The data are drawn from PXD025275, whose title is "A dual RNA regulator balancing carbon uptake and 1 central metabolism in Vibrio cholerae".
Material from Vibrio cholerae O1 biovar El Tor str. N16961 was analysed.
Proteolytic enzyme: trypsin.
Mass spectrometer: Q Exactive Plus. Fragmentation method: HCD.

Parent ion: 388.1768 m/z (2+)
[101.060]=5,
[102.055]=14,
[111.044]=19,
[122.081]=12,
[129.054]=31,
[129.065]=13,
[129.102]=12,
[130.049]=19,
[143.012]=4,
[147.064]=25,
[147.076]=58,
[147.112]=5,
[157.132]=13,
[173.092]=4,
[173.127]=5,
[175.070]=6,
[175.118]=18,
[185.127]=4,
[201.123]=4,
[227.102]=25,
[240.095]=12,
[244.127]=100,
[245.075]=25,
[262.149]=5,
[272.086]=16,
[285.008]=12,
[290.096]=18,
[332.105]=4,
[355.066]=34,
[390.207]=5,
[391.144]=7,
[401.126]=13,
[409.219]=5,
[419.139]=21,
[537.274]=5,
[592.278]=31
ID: SSDEIPQ [confident]
Mods: none | Formula: C31H50N8O15 | Theoretical neutral mass: 774.3396 Da | Share of listed intensity explained: 55% | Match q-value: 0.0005 | Species: Vibrio cholerae | Neutral mass: 774.339 Da
Peak labels:
[101.060]=5 ?,
[102.055]=14 imm(E),
[111.044]=19 ?,
[122.081]=12 ?,
[129.054]=31 ?,
[129.065]=13 y1-H2O,
[129.102]=12 ?,
[130.049]=19 y1-NH3,
[143.012]=4 ?,
[147.064]=25 ?,
[147.076]=58 y1,
[147.112]=5 ?,
[157.132]=13 ?,
[173.092]=4 ?,
[173.127]=5 ?,
[175.070]=6 b2,
[175.118]=18 ?,
[185.127]=4 ?,
[201.123]=4 ?,
[227.102]=25 y2-NH3,
[240.095]=12 ?,
[244.127]=100 y2,
[245.075]=25 int(DE),
[262.149]=5 ?,
[272.086]=16 b3-H2O,
[285.008]=12 ?,
[290.096]=18 b3,
[332.105]=4 int(SDE),
[355.066]=34 ?,
[390.207]=5 ?,
[391.144]=7 a4,
[401.126]=13 b4-H2O,
[409.219]=5 ?,
[419.139]=21 b4,
[537.274]=5 ?,
[592.278]=31 ?